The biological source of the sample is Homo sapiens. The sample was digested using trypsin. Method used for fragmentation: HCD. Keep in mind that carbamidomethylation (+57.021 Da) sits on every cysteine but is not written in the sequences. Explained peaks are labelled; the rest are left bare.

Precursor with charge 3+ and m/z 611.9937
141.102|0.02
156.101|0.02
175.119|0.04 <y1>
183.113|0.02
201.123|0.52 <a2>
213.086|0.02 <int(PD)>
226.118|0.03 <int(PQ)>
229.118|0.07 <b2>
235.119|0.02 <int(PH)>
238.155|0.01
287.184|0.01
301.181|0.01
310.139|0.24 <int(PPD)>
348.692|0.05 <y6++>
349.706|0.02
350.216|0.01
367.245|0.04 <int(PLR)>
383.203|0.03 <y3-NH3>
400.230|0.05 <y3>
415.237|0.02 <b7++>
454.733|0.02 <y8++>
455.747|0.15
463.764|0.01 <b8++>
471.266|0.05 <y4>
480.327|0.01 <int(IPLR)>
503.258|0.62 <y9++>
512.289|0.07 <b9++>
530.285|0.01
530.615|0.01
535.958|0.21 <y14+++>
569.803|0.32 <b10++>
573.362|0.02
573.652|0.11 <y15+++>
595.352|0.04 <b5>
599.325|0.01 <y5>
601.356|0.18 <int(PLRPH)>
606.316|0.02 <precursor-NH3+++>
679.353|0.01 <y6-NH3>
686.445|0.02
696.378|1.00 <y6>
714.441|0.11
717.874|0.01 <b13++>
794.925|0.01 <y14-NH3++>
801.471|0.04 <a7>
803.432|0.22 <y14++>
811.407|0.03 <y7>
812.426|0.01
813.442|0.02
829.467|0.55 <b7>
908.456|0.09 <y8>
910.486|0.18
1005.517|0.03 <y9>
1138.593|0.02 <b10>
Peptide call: DIPLRPHPPDPQAPQR
Confidence: 0.99
Other contenders: n/a
Monoisotopic mass: 1832.9646 Da | Error: -2.9 ppm | Bonds covered: 11 of 15 | Protein's organism: Homo sapiens | Order not fixed by the main ion series: P3-R5, P6-H7, P14-Q15